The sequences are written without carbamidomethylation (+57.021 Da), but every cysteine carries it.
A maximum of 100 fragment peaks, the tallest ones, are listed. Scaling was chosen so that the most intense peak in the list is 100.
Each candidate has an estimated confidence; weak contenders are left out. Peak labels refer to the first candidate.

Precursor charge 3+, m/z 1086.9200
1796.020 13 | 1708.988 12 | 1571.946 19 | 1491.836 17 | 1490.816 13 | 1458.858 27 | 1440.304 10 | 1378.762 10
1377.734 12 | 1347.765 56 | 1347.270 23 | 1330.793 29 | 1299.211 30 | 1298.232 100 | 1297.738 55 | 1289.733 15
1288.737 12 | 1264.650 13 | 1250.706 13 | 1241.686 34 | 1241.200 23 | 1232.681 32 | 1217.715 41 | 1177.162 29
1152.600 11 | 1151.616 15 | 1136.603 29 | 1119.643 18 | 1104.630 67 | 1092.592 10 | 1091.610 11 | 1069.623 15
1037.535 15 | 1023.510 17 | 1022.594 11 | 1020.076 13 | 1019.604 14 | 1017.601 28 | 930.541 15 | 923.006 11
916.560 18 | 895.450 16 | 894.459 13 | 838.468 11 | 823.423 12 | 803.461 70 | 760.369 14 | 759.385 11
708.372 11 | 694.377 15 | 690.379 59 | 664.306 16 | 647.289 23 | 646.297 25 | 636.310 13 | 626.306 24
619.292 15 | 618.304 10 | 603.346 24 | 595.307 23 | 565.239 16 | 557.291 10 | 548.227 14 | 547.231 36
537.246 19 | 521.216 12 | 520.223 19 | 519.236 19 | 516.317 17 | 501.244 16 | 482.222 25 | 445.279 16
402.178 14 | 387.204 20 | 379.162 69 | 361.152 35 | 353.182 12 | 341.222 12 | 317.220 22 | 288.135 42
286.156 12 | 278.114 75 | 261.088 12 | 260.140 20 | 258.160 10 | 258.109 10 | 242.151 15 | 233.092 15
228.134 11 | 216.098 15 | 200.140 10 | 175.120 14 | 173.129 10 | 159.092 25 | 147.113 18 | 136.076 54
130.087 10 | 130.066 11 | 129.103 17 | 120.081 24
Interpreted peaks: 147.113 [y1], 317.220 [y3], 445.279 [y4], 516.317 [y5], 603.346 [y6], 690.379 [y7], 803.461 [y8], 916.560 [y9], 1017.601 [y10], 1104.630 [y11], 1217.715 [y12], 1330.793 [y13], 1458.858 [y14], 1571.946 [y15], 1708.988 [y16], 1796.020 [y17], 1119.643 [y21²⁺], 1177.162 [y22²⁺], 1241.200 [y23²⁺], 1297.738 [y24²⁺], 1347.270 [y25²⁺], 1440.304 [y26²⁺], 1490.816 [y27²⁺], 278.114 [b2], 379.162 [b3], 565.239 [b4], 664.306 [b5], 129.103 [y1-H2O], 130.087 [y1-NH3], 1232.681 [y23-NH3²⁺], 1288.737 [y24-H2O²⁺], 261.088 [b2-NH3], 361.152 [b3-H2O], 547.231 [b4-H2O], 646.297 [b5-H2O], 647.289 [b5-NH3], 759.385 [b6-H2O], 760.369 [b6-NH3], 537.246 [a4], 216.098 [NT internal], 242.151 [LQ internal], 258.160 [WV-CO internal], 260.140 [TW-CO internal], 286.156 [WV internal], 288.135 [TW internal], 341.222 [VLQ internal], 387.204 [TWV internal], 402.178 [NTW internal], 501.244 [NTWV internal], 136.076 [imm(Y)], 159.092 [imm(W)], 1298.232 [y24²⁺ 13C], 1347.765 [y25²⁺ 13C]
Call: YNTWVLQDTVLESHLQLLSTILSSAQGLK picked at isotope +1
Posterior probability: 0.90
Molecular formula: C147H237N37O46; Monoisotopic mass: 3256.7343 Da; Explained intensity: 68%; Backbone bonds with an ion: 23 of 28; Source protein: Nucleolar protein 6 (NOL6, Q9H6R4); Location: 297-325; Species: Homo sapiens; Stretches of unproven order: Y1-N2, T9-E12, G27-L28

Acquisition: Organism: Homo sapiens. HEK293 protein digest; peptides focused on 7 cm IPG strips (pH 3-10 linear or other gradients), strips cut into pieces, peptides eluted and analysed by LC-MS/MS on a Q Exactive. Conditions of this sample: run type: fraction series; strain: HEK293; material: cells; dose: 250 µg peptide; fraction: 04. The protease used was trypsin. Acquired with HCD fragmentation.